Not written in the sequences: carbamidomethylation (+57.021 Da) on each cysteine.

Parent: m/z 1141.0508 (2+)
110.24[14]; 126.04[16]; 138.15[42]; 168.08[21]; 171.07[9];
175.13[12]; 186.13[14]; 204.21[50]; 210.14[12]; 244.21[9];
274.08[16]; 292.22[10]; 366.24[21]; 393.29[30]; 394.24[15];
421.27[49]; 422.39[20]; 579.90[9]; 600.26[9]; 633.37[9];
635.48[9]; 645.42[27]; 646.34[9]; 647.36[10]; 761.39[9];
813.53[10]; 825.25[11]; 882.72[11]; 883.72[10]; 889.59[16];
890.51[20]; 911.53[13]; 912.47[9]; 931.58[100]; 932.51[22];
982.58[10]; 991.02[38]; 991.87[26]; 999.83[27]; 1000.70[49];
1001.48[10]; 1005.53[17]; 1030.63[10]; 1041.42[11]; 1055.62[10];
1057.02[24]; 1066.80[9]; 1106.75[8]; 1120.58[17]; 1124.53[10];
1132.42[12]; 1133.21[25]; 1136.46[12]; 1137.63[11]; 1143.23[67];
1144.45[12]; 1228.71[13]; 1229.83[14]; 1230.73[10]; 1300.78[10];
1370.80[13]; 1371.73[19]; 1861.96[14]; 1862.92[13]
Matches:
- AVIHPDYDAASHDQ[+0.9840]DIMLLR (confidence 0.85)
- none of these (confidence 0.15)
Modifications: deamidation on Q14
Chemical formula: C99H153N27O33S
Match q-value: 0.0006
Species: Homo sapiens
Neutral mass: 2280.087 Da
Order not shown by the fragments: A1-V2, Y7-D8, S11-D13, I16-L19
Matched peaks: 110.24 [Imm-H]; 171.07 [b2]; 175.13 [y1]; 393.29 [a4]; 421.27 [b4]; 633.37 [b6]; 645.42 [y5]; 646.34 [y5 M+1]; 761.39 [b14^2+]; 825.25 [y14^2+]; 882.72 [y15^2+]; 889.59 [y7]; 911.53 [b8]; 912.47 [b8 M+1]; 982.58 [b9]; 999.83 [y17^2+]; 1124.53 [y9-NH3]; 1228.71 [y10]; 1370.80 [y12]

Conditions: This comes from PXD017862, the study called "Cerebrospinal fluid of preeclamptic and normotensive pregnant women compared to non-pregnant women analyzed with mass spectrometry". The sample derives from Homo sapiens. Sample details: material: cerebrospinal fluid. The proteins underwent trypsin digestion. Spectra from Orbitrap Fusion Lumos, fragmentation method HCD. The fragment scans are low resolution (about ±0.5 m/z).